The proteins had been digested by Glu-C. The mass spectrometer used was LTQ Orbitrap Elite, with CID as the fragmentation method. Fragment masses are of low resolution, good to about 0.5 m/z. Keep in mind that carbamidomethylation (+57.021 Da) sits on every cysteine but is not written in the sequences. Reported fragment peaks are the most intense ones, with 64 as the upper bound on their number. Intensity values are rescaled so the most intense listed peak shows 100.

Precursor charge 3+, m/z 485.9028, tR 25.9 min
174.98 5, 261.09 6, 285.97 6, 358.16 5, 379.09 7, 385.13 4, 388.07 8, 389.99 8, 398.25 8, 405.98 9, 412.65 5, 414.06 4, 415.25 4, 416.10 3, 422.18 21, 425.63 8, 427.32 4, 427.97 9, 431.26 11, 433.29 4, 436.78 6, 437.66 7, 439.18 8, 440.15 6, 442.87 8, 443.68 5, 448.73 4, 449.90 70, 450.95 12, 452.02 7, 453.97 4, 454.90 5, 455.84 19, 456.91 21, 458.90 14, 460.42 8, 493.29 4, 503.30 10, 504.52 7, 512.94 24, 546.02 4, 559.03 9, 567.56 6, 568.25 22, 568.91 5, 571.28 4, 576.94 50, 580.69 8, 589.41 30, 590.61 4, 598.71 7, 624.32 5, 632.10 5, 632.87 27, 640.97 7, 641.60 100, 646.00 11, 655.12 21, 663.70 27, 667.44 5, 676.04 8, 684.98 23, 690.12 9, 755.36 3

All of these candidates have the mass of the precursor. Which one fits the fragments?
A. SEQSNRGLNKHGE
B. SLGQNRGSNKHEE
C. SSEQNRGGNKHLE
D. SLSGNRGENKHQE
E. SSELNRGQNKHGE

Answer C: SSEQNRGGNKHLE.

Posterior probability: 0.99
Assignments:
b2: 174.98
y2: 261.09
y3: 398.25
y11^3: 427.97
y8^2: 455.84
b9-H2O^2 or y12^3: 456.91
y9^2: 512.94
y10^2: 576.94
b11-H2O^2: 589.41
y11^2: 641.60
b12-H2O^2: 646.00
b12^2: 655.12
y12^2: 684.98